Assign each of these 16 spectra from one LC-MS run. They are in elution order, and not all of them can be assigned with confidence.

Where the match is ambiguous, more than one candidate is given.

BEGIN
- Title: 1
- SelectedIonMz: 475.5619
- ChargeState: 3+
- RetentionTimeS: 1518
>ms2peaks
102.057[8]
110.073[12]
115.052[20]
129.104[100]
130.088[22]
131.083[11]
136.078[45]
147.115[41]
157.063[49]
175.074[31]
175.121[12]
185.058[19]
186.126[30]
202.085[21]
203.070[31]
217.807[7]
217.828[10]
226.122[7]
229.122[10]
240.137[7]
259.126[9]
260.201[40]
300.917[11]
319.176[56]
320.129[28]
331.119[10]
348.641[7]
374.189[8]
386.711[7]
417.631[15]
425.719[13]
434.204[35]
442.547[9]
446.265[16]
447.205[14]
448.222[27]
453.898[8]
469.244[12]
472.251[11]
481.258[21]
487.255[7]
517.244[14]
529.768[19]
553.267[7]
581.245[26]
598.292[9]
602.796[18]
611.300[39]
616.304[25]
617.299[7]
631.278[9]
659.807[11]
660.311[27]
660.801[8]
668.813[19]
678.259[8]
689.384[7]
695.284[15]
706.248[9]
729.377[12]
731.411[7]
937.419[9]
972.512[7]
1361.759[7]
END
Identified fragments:
175.12 y1
319.18 y3
434.20 y4
581.25 y5
695.28 y6
937.42 y8
611.30 y11(2+)
668.81 y12(2+)
203.07 b2
487.26 b5
616.30 b6
729.38 b7
517.24 y5-64
678.26 y6-17
602.80 y11-17(2+)
659.81 y12-18(2+)
660.31 y12-17(2+)
185.06 b2-18
469.24 b5-18
598.29 b6-18
175.07 a2
102.06 immonium E
Top hit: SDGKVEINM[Oxidation]DGSR at M+1
Match confidence: 99%

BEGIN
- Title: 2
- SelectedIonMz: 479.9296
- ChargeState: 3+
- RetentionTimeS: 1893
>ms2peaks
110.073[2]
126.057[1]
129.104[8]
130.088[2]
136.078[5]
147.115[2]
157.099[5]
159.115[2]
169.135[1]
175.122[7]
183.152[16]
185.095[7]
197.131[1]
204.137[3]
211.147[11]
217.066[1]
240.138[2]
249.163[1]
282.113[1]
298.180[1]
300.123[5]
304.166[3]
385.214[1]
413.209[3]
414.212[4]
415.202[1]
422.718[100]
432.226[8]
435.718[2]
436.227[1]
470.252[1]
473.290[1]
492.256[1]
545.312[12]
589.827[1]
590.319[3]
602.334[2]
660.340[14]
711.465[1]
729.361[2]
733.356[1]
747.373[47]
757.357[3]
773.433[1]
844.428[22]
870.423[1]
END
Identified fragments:
175.12 y1
733.36 y6
870.42 y7
435.72 y7(2+)
492.26 y8(2+)
590.32 y10(2+)
240.14 b2-18
110.07 immonium H
Top hit: KEPVLHDDLTNR at M+1
Match confidence: 90%

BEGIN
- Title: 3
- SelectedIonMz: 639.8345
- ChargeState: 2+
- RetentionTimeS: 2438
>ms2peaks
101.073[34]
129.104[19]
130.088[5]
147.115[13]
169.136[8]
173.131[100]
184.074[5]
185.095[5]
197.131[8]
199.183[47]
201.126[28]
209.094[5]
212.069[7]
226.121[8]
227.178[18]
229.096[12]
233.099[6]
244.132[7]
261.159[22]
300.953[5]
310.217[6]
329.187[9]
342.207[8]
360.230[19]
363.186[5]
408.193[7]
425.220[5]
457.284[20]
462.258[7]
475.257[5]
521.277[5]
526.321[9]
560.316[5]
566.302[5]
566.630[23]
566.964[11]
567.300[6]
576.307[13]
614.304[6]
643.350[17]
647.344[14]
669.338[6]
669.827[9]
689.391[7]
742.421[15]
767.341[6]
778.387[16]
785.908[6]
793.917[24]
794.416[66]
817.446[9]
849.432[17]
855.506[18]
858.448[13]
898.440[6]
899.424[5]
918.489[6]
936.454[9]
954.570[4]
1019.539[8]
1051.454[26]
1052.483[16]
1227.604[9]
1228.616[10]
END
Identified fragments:
147.12 y1
360.23 y3
560.32 y5
647.34 y6
778.39 y7
849.43 y8
425.22 y8(2+)
936.45 y9
227.18 b2
342.21 b3
129.10 y1-18
130.09 y1-17
199.18 a2
Top hit: LLDSAMSAENVK at M+1
Match confidence: 90%

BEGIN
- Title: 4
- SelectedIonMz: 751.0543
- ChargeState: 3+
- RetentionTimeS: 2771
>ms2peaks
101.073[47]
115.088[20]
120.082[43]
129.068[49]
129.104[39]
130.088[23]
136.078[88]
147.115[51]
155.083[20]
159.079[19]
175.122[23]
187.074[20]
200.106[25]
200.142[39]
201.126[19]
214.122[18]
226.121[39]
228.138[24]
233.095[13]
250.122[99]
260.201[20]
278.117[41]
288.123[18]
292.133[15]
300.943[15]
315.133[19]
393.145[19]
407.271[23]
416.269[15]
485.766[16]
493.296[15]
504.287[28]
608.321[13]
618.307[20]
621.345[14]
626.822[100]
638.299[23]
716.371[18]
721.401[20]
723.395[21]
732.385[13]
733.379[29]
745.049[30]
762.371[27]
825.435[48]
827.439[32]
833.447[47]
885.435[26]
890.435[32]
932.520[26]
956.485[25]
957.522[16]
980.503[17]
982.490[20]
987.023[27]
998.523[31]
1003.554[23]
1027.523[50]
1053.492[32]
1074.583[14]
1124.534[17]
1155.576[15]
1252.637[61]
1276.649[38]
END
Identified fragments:
147.12 y1
260.20 y2
407.27 y3
827.44 y6
956.49 y7
1027.52 y8
1155.58 y9
1252.64 y10
626.82 y10(2+)
987.02 y16(2+)
278.12 b2
393.15 b3
885.44 b7
998.52 b8
129.10 y1-18
130.09 y1-17
618.31 y10-17(2+)
980.50 b8-18
1276.65 b11-18
250.12 a2
745.05 prec-17(3+)
200.11 int. QA
200.14 int. LN-28
226.12 int. PQ
228.14 int. LN
292.13 int. YQ
493.30 int. LNHK
101.07 immonium Q
120.08 immonium F
136.08 immonium Y
Top hit: NYDLNHKIPQAEYQEFIK at M+1
Match confidence: 99%

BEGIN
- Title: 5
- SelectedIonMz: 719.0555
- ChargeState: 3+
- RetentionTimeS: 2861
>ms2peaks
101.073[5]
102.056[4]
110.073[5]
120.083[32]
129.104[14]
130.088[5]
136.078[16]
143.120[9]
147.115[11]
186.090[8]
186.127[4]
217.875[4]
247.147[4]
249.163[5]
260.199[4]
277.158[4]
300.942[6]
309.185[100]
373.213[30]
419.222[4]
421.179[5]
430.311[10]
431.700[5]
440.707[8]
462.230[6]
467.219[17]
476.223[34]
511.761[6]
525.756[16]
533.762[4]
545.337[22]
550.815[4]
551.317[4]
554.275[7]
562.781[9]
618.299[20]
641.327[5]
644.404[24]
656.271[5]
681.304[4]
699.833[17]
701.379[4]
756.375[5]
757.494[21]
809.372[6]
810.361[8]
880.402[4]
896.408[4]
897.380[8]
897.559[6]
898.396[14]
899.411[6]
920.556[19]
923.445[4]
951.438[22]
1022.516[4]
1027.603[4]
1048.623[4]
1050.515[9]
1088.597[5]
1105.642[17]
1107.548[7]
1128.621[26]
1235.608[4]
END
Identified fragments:
147.12 y1
260.20 y2
430.31 y4
545.34 y5
644.40 y6
757.49 y7
920.56 y8
1048.62 y9
1105.64 y10
880.40 b8
440.71 b8(2+)
951.44 b9
476.22 b9(2+)
1050.52 b10
525.76 b10(2+)
554.28 b11(2+)
1235.61 b12
618.30 b12(2+)
699.83 b13(2+)
756.38 b14(2+)
129.10 y1-18
130.09 y1-17
431.70 b8-18(2+)
467.22 b9-18(2+)
923.45 a9
1022.52 a10
186.09 int. GQ
249.16 int. YL-28
277.16 int. YL
101.07 immonium Q
102.06 immonium E
110.07 immonium H
136.08 immonium Y
Top hit: THRPEDGSAVGQYLVN[Deamidated]GLIK
Match confidence: 98%

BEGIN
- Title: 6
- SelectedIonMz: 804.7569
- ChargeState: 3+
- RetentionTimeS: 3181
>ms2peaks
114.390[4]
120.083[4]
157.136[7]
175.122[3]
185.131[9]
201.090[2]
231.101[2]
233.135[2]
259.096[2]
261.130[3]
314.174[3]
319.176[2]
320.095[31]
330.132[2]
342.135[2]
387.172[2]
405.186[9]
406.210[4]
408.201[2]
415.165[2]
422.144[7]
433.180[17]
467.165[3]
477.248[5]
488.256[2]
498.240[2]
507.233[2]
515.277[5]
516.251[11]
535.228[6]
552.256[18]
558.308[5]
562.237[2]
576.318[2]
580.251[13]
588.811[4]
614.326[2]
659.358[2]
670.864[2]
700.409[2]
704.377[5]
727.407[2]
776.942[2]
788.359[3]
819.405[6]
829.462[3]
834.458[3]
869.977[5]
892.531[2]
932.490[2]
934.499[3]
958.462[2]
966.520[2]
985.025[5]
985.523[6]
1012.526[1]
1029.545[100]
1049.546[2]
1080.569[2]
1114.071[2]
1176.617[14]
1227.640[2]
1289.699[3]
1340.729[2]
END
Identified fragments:
175.12 y1
558.31 y5
659.36 y6
829.46 y8
966.52 y9
1080.57 y10
1227.64 y11
614.33 y11(2+)
1340.73 y12
670.86 y12(2+)
727.41 y13(2+)
776.94 y14(2+)
834.46 y15(2+)
869.98 y16(2+)
934.50 y17(2+)
985.03 y18(2+)
1049.55 y19(2+)
1114.07 y20(2+)
185.13 b2
314.17 b3
157.14 a2
120.08 immonium F
985.52 y18(2+)+i
Top hit: LAEETEADVIIFNHGLTPGQTR at M+1
Match confidence: 99%

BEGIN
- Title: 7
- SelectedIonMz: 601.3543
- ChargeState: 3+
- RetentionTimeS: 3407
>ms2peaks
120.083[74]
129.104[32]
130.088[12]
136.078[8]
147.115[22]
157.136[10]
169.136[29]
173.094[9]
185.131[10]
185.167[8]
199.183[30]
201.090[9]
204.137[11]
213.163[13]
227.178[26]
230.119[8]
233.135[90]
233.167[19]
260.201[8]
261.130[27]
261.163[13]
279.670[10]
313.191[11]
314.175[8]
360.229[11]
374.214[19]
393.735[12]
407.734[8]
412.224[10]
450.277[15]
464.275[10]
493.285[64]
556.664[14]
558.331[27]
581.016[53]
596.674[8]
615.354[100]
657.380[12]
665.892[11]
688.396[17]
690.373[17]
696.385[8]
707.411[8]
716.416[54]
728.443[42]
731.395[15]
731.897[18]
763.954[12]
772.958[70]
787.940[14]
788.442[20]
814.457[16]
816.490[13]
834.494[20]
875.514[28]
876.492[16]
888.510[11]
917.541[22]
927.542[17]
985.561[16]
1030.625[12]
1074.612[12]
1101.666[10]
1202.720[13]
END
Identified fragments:
147.12 y1
204.14 y2
360.23 y4
558.33 y6
279.67 y6(2+)
615.35 y7
728.44 y8
875.51 y9
313.19 b3
814.46 b8
407.73 b8(2+)
927.54 b9
464.28 b9(2+)
1074.61 b10
129.10 y1-18
130.09 y1-17
688.40 y14-17(2+)
412.22 int. PTGVG
120.08 immonium F
Top hit: PSKPLGSFLFLGPTGVGK
Match confidence: 99%

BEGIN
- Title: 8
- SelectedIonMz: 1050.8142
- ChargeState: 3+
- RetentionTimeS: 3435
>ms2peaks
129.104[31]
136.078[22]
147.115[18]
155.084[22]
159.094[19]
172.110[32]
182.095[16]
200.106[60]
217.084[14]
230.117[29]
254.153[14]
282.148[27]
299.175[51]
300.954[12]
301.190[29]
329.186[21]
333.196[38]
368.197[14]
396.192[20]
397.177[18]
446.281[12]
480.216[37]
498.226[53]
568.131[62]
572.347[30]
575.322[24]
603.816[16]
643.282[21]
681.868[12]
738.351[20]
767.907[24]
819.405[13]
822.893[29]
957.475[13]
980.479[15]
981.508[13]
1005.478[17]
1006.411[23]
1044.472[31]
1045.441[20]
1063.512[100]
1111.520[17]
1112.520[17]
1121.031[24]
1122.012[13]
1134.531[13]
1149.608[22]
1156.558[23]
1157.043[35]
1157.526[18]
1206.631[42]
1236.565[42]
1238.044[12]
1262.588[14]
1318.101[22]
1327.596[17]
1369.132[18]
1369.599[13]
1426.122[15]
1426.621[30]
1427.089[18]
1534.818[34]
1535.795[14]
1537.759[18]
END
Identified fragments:
147.12 y1
333.20 y2
446.28 y3
575.32 y4
819.41 y6
1005.48 y7
1134.53 y8
1262.59 y9
1537.76 y11
957.48 y14(2+)
1063.51 y16(2+)
1121.03 y17(2+)
1156.56 y18(2+)
1236.57 y19(2+)
1318.10 y20(2+)
1426.12 y22(2+)
200.11 b2
299.18 b3
129.10 y1-18
1112.52 y17-17(2+)
182.10 b2-18
282.15 b3-17
396.19 b4-18
397.18 b4-17
498.23 b5-17
1006.41 b9-18
1157.53 b19-17(2+)
172.11 a2
1044.47 prec-18(3+)
217.08 int. DT
136.08 immonium Y
159.09 immonium W
1426.62 y22(2+)+i
Top hit: QAVDTYC[Carbamidomethyl]ADPDNYVFKQEWEDELWK at M+1
Match confidence: 99%

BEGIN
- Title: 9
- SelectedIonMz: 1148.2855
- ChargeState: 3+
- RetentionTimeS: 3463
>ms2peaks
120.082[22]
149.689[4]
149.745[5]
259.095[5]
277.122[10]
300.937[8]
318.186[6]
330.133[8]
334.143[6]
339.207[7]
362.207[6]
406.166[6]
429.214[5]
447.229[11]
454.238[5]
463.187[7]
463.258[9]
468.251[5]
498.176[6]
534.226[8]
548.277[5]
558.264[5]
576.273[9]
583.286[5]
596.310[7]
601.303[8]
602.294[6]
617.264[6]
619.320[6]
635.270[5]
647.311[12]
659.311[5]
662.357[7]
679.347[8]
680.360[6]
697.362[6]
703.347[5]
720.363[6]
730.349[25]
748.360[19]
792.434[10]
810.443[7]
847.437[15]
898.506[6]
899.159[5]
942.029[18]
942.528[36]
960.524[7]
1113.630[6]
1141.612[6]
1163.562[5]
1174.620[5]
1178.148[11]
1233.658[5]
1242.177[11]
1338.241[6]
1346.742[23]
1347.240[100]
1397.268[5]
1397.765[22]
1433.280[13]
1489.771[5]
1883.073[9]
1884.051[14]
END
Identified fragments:
362.21 y4
463.26 y5
662.36 y7
847.44 y9
960.52 y10
1174.62 y12
942.03 y19(2+)
1178.15 y23(2+)
1242.18 y24(2+)
1347.24 y26(2+)
1397.77 y27(2+)
1433.28 y28(2+)
318.19 b3
447.23 b4
576.27 b5
647.31 b6
748.36 b7
792.43 y16-18(2+)
1233.66 y24-17(2+)
1338.24 y26-18(2+)
429.21 b4-18
558.26 b5-18
730.35 b7-18
548.28 a5
619.32 a6
720.36 a7
1141.61 prec-18(3+)
259.10 int. EE
277.12 int. FE
330.13 int. EEA
334.14 int. GFE
339.21 int. PIQ
406.17 int. FEE
463.19 int. GFEE
468.25 int. PIQE
120.08 immonium F
942.53 y19(2+)+i
Top hit: LGFEEATPIQEQ[Deamidated]TIPLALEGKDVIGQAQTGTGK at M+2
Match confidence: 75%
Other candidates: LGFEEATPIQ[Deamidated]EQTIPLALEGKDVIGQAQTGTGK at M+2 - 10%

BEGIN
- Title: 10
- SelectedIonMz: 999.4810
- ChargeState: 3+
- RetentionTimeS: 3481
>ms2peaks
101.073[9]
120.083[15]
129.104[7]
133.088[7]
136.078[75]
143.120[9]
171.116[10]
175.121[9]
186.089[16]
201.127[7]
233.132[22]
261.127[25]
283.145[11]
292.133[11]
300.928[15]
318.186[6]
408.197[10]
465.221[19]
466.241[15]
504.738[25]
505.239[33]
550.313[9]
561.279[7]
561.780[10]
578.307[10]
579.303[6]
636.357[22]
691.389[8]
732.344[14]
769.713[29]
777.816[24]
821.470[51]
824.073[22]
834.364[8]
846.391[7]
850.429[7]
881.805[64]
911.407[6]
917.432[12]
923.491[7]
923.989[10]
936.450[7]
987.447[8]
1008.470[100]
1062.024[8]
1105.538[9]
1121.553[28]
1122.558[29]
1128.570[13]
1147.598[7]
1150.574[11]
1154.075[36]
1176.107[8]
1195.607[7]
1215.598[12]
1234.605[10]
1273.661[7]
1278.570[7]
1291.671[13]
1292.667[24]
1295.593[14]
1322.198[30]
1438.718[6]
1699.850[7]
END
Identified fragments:
175.12 y1
466.24 y3
636.36 y5
911.41 y7
1008.47 y8
504.74 y8(2+)
1121.55 y9
561.28 y9(2+)
1291.67 y11
1438.72 y12
732.34 b6
846.39 b7
917.43 b8
1295.59 b11
1273.66 y11-18
1122.56 y19-18(2+)
987.45 b9-17
1278.57 b11-17
318.19 int. FGI
408.20 int. PYF
465.22 int. PYFG
578.31 int. PYFGI
691.39 int. PYFGIL
101.07 immonium Q
120.08 immonium F
136.08 immonium Y
505.24 y8(2+)+i
561.78 y9(2+)+i
1292.67 y11+i
Top hit: TM[Oxidation]QQNLNASYQPYFGILPC[Carbamidomethyl]DGIYQR at M+3
Match confidence: 80%
Other candidates: TM[Oxidation]QQNLNASYQ[Deamidated]PYFGILPC[Carbamidomethyl]DGIYQR at M+2 - 15%
The 1 Da shift has two readings: isotope or deamidation.

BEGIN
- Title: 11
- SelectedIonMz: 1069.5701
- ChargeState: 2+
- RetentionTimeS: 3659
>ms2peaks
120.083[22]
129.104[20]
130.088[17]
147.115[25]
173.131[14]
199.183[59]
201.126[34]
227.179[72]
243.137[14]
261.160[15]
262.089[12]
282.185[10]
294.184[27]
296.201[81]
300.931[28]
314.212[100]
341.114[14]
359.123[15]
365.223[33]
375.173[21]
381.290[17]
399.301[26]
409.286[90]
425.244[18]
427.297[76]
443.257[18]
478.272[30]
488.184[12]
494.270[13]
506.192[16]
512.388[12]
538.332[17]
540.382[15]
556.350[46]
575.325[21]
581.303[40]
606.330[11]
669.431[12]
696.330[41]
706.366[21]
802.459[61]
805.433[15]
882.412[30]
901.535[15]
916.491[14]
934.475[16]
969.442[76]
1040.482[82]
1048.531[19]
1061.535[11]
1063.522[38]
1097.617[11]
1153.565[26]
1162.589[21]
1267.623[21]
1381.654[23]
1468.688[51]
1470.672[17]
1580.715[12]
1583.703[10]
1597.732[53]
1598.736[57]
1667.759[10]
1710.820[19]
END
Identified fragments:
147.12 y1
294.18 y2
365.22 y3
494.27 y4
581.30 y5
696.33 y6
882.41 y7
969.44 y8
1040.48 y9
1153.57 y10
1267.62 y11
1381.65 y12
1468.69 y13
1597.73 y14
1710.82 y15
227.18 b2
314.21 b3
427.30 b4
540.38 b5
669.43 b6
129.10 y1-18
130.09 y1-17
1580.72 y14-17
296.20 b3-18
409.29 b4-18
199.18 a2
399.30 a4
512.39 a5
173.13 int. IS-28
201.13 int. IS
243.14 int. IE
443.26 int. SLIE
120.08 immonium F
1598.74 y14+i
Top hit: LISLIESNNLASWDSEAFK at M+1
Match confidence: 90%

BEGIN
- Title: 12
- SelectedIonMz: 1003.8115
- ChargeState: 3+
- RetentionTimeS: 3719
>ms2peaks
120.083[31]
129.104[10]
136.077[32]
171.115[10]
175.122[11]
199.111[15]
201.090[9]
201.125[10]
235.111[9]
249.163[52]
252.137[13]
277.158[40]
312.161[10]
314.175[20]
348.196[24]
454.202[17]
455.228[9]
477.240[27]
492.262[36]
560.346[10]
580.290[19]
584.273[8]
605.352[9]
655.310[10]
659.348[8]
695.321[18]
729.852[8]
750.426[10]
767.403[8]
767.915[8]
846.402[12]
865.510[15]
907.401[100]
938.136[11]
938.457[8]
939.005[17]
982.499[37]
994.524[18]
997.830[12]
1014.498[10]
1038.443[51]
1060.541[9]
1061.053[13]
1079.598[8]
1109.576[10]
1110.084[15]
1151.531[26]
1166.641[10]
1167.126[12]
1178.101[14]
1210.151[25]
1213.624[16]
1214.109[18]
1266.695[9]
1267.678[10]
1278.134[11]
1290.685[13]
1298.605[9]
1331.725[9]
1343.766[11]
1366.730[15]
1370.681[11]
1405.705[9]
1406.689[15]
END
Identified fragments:
175.12 y1
580.29 y5
695.32 y6
907.40 y8
454.20 y8(2+)
1038.44 y9
1151.53 y10
1298.61 y11
201.13 b2
1370.68 b14-18
729.85 b15-17(2+)
846.40 b17-18(2+)
348.20 int. LSF
120.08 immonium F
136.08 immonium Y
Top hit: LSGGGAVYHDFGNLSFSFIMPDDGNSFR at M+2
Match confidence: 85%

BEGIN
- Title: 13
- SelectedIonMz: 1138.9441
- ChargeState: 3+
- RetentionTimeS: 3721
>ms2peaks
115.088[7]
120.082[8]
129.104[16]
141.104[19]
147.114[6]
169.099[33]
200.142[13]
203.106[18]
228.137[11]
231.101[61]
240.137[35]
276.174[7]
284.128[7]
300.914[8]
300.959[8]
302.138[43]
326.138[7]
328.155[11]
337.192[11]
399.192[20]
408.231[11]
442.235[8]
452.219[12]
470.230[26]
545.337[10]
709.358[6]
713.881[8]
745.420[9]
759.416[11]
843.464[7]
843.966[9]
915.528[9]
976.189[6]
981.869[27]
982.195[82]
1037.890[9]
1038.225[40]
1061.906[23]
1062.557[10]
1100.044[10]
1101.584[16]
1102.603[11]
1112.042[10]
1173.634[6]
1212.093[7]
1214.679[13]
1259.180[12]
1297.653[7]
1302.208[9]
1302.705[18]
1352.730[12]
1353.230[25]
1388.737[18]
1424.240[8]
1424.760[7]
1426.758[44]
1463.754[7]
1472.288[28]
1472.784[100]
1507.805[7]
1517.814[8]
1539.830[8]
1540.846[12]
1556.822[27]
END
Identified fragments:
147.11 y1
545.34 y5
745.42 y7
915.53 y9
1101.58 y11
1214.68 y12
1426.76 y14
713.88 y14(2+)
1539.83 y15
1102.60 y20(2+)
1173.63 y22(2+)
1259.18 y24(2+)
1302.71 y25(2+)
1353.23 y26(2+)
1388.74 y27(2+)
1424.24 y28(2+)
1472.78 y29(2+)
1556.82 y31(2+)
1038.23 y31(3+)
1061.91 y32(3+)
231.10 b2
302.14 b3
399.19 b4
470.23 b5
709.36 b8
1463.75 b30(2+)
129.10 y1-18
284.13 b3-18
452.22 b5-18
203.11 a2
442.24 a5
141.10 int. AP-28
169.10 int. AP
240.14 int. APA
276.17 int. FK
337.19 int. APAP
408.23 int. PAPAA
120.08 immonium F
1540.85 y15+i
Top hit: TEAPAPAATSGNAALFQ[Deamidated]FKLPDIGEGIAEGEIVK at M+1
Match confidence: 60%
Other candidates: TEAPAPAATSGN[Deamidated]AALFQFKLPDIGEGIAEGEIVK at M+1 - 30%

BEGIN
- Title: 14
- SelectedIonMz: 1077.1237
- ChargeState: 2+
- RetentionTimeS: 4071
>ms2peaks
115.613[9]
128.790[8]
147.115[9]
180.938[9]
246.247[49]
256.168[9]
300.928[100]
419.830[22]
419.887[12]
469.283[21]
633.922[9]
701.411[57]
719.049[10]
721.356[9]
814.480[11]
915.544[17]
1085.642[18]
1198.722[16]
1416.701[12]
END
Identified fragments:
147.12 y1
701.41 y7
814.48 y8
915.54 y9
1085.64 y11
1198.72 y12
256.17 b3
469.28 b5
Top hit: AALNVLENELGLTIPVAGMVK at M+1
Match confidence: 90%

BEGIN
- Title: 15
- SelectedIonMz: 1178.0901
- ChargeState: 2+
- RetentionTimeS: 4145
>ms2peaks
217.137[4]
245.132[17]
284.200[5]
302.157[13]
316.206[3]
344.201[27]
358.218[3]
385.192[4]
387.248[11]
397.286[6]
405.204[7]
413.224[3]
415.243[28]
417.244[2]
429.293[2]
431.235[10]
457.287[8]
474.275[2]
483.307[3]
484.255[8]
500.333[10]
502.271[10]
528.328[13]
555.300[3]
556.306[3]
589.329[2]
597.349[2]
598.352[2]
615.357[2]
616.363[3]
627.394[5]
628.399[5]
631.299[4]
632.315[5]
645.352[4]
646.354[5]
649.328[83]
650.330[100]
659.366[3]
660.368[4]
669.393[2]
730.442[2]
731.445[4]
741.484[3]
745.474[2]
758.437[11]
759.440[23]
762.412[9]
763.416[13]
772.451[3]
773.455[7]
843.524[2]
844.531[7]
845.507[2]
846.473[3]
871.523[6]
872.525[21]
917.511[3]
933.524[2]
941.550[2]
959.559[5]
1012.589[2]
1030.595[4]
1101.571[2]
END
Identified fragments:
1101.57 y10
Top hit: FDLVTNMVGEFPELQGIMGEK at M+1
Match confidence: 55%

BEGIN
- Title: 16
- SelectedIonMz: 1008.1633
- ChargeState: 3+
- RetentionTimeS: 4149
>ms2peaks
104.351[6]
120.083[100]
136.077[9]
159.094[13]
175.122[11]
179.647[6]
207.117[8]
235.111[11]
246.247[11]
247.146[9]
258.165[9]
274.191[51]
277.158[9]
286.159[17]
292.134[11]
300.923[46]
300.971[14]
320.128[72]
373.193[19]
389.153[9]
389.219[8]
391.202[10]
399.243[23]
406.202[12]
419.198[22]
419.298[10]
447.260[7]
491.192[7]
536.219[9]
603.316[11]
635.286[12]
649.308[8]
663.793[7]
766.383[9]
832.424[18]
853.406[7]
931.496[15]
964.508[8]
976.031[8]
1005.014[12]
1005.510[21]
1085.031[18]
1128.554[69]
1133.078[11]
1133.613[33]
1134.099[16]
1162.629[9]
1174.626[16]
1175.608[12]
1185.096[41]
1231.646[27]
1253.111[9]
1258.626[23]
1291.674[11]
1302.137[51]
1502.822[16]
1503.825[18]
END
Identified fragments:
175.12 y1
274.19 y2
389.22 y3
603.32 y5
832.42 y7
931.50 y8
1174.63 y10
1005.01 y17(2+)
1085.03 y18(2+)
1128.55 y19(2+)
1185.10 y20(2+)
1258.63 y21(2+)
1302.14 y22(2+)
320.13 b3
419.20 b4
766.38 b7
635.29 b6-18
292.13 a3
391.20 a4
207.12 int. SF-28
235.11 int. SF
247.15 int. FV
277.16 int. LY
373.19 int. MQL
406.20 int. YLE
120.08 immonium F
136.08 immonium Y
1005.51 y17(2+)+i
Top hit: GDFVSFLSC[Carbamidomethyl]GMQLYLEDKVTQVDDVR at M+1
Match confidence: 99%

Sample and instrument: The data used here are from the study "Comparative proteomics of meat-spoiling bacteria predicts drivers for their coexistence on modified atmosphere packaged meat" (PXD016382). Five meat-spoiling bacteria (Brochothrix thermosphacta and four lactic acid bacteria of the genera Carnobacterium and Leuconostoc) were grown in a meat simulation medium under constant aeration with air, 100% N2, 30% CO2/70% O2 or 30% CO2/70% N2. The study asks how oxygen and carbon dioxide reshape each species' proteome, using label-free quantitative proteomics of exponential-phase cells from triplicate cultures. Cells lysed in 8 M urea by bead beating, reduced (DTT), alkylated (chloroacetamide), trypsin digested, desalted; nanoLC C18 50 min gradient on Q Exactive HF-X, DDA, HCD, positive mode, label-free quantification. Sample conditions: material: bacterial cells; medium: meat simulation medium; time: exponential growth phase. The protease used was trypsin. Instrument: Q Exactive HF-X, HCD.